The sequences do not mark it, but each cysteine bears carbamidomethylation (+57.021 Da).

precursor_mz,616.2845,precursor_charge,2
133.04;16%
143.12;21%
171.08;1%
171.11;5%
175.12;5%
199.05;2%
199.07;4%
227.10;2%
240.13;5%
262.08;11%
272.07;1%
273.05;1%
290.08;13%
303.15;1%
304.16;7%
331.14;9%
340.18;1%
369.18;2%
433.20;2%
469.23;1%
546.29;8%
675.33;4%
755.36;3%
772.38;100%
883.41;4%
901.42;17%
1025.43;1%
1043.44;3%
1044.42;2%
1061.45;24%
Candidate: GICEPELEER
Certainty: 0.99
Monoisotopic mass: 1230.5551 Da
Precursor error: -0.5 ppm
Explained intensity: 94%
Cleavages seen: 8 of 9
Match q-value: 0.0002
Order not shown by the fragments: G1-I2
Matched peaks:
175.12	y1 +R
304.16	y2 +E
433.20	y3 +E
546.29	y4 +L
675.33	y5 +E
772.38	y6 +P
901.42	y7 +E
1061.45	y8 +C
171.11	b2 +GI
331.14	b3 +C
755.36	y6-17
883.41	y7-18
1043.44	y8-18
1044.42	y8-17
143.12	a2
303.15	a3
227.10	int. EP
262.08	int. CE-28
272.07	int. CE-18
290.08	int. CE
340.18	int. PEL
469.23	int. EPEL
133.04	imm C(cam)

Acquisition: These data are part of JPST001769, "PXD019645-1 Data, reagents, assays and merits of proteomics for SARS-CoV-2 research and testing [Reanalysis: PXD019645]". Proteins were proteolysed with trypsin. Acquired on Orbitrap Fusion Lumos.